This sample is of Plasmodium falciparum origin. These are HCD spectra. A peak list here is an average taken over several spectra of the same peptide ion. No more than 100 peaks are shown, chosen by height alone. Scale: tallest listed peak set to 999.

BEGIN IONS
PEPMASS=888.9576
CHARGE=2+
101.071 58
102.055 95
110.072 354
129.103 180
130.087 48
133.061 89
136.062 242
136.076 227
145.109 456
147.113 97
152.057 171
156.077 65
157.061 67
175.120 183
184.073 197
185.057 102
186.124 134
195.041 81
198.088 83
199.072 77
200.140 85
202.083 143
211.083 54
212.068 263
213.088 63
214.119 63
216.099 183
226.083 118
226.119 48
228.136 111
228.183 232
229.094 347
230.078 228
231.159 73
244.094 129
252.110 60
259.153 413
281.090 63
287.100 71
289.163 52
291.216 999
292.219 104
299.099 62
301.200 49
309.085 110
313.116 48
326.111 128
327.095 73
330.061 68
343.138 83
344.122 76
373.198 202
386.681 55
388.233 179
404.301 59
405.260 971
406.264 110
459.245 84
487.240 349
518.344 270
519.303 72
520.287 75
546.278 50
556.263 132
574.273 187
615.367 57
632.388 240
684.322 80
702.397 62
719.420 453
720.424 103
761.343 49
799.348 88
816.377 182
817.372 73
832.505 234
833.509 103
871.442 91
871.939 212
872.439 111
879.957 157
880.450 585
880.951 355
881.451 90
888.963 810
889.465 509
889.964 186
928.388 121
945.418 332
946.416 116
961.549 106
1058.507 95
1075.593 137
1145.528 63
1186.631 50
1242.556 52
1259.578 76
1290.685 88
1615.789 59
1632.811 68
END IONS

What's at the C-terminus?
That is lysine (K).

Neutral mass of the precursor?
1775.901 Da, the result of (m/z minus 1.00728) times 2.

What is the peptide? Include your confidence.
- [iTRAQ4plex]-NNNSQNELSNINK[iTRAQ4plex]	0.99

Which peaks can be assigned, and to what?
101.071 = Imm-Q; 102.055 = Imm-E; 145.109 = intact tag; 184.073 = NS-H2O internal; 198.088 = SQ-H2O internal; 200.140 = NI-CO internal; 202.083 = NS internal; 216.099 = SQ internal; 226.083 = NE-H2O internal; 228.136 = NI internal; 229.094 = NN internal; 231.159 = a1; 244.094 = NE internal; 259.153 = b1; 291.216 = y1; 292.219 = y1 isotope; 373.198 = b2; 388.233 = y2-NH3; 405.260 = y2; 406.264 = y2 isotope; 459.245 = a3; 487.240 = b3; 518.344 = y3; 546.278 = a4; 556.263 = b4-H2O; 574.273 = b4; 615.367 = y4-NH3; 632.388 = y4; 684.322 = b5-H2O; 702.397 = y5-NH3; 719.420 = y5; 720.424 = y5 isotope; 799.348 = b6-NH3; 816.377 = b6; 817.372 = b6 isotope; 832.505 = y6; 833.509 = y6 isotope; 879.957 = prec-H2O++; 880.450 = prec-NH3++; 880.951 = prec-NH3++ isotope; 881.451 = prec-NH3++ 2nd isotope; 888.963 = prec++; 889.465 = prec++ isotope; 889.964 = prec++ 2nd isotope; 928.388 = b7-NH3; 945.418 = b7; 946.416 = b7 isotope; 961.549 = y7; 1058.507 = b8; 1075.593 = y8; 1145.528 = b9; 1186.631 = y9-NH3; 1242.556 = b10-NH3; 1259.578 = b10; 1290.685 = y10

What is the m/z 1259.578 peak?
That peak, m/z 1259.578, is b10: the first 10 residues (NNNSQNELSN), charge 1+.

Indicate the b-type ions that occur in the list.
b1, b2, b3, b4, b6, b7, b8, b9 and b10.

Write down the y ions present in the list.
y1, y2, y3, y4, y5, y6, y7, y8 and y10.